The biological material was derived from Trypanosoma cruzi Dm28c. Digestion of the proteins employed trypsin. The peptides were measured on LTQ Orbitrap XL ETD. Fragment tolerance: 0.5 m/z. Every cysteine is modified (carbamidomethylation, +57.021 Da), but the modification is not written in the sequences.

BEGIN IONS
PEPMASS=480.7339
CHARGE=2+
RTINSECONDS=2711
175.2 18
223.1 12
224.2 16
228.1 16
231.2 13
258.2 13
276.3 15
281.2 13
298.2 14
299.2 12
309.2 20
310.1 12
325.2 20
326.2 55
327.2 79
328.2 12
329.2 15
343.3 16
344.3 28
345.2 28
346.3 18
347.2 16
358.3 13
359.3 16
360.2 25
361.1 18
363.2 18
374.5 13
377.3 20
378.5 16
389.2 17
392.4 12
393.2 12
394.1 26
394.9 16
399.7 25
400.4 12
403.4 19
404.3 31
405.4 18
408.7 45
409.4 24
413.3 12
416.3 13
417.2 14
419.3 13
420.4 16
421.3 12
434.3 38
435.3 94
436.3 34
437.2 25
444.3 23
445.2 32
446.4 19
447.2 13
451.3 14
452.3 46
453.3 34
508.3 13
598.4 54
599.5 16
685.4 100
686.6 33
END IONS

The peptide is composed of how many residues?
8 amino acid residues.

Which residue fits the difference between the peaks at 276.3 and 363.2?
gap=86.9; residue=serine (S); residue mass=87.0

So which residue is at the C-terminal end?
Arginine (R).

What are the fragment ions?
- 685.4: y5
- 435.3: y3
- 598.4: y4
- 408.7: y6++
- 436.3: y3 13C
- 686.6: y5 13C
- 363.2: b4
- 175.2: y1
- 599.5: y4 13C
- 276.3: b3
- 258.2: b3-H2O
- 508.3: b5-H2O

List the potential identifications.
SGMSYFLR 0.99

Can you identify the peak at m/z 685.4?
The peak at m/z 685.4 is y5: the last 5 residues (SYFLR), charge 1+.

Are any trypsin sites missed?
The peptide contains none.

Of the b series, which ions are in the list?
b3 and b4.

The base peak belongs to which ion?
mz=685.4; ion=y5; description=the last 5 residues (SYFLR), charge 1+